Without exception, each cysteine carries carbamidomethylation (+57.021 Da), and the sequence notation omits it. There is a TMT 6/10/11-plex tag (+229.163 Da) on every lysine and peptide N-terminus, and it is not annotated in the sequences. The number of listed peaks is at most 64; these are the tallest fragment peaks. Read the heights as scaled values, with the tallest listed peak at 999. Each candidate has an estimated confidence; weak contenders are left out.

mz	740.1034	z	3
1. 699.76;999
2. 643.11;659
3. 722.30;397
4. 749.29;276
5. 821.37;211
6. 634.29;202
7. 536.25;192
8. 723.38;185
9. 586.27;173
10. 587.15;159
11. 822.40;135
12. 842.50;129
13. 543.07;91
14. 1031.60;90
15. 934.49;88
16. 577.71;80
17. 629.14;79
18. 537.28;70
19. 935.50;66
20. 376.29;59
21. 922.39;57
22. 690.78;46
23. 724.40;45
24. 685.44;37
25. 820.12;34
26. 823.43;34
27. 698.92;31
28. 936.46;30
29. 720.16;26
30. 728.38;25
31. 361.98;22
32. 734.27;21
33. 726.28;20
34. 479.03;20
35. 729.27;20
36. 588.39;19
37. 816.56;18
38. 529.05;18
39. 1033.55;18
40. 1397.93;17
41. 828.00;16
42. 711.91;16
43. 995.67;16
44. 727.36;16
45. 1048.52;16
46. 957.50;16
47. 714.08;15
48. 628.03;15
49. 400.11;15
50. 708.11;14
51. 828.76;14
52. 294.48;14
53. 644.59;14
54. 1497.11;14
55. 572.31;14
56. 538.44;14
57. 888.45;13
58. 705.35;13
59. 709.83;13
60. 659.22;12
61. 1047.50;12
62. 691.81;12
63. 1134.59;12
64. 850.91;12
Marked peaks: 376.29 [y1]; 479.03 [b5++]; 536.25 [y2]; 537.28 [y2 iso1]; 543.07 [b6++]; 586.27 [b7++]; 634.29 [b8-NH3++ or b8-H2O++]; 643.11 [b8++]; 699.76 [b9++]; 722.30 [y3]; 723.38 [y3 iso1]; 734.27 [precursor-H2O+++]; 749.29 [b10++]; 821.37 [y4]; 822.40 [y4 iso1]; 842.50 [b11++]; 934.49 [y5]; 935.50 [y5 iso1]; 1134.59 [y7]
Peptide call: KPNASQSLLVWCK
Confidence: almost certain
Elemental formula: C92[13C]12H171N22[15N]3O25S
Error: -1.3 ppm
Share of listed intensity explained: 76%
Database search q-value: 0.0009
Species: Homo sapiens
Observed mass: 2217.288 Da

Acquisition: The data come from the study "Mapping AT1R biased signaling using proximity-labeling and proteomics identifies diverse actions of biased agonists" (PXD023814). Source species: Homo sapiens. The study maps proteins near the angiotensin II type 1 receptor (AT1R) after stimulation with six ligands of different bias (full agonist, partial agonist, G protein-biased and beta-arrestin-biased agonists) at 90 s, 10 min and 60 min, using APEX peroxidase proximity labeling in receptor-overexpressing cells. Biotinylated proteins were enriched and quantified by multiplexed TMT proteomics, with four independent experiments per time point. The sample: material: cells (streptavidin-enriched proximity-labeled proteins); genotype: doxycycline-inducible AT1R-APEX overexpression; extract: biotin-streptavidin enrichment; method: TMT multiplexed labeling, Orbitrap. Protease: trypsin. The experiment used CID for fragmentation. The fragment scans are low resolution (about ±0.5 m/z).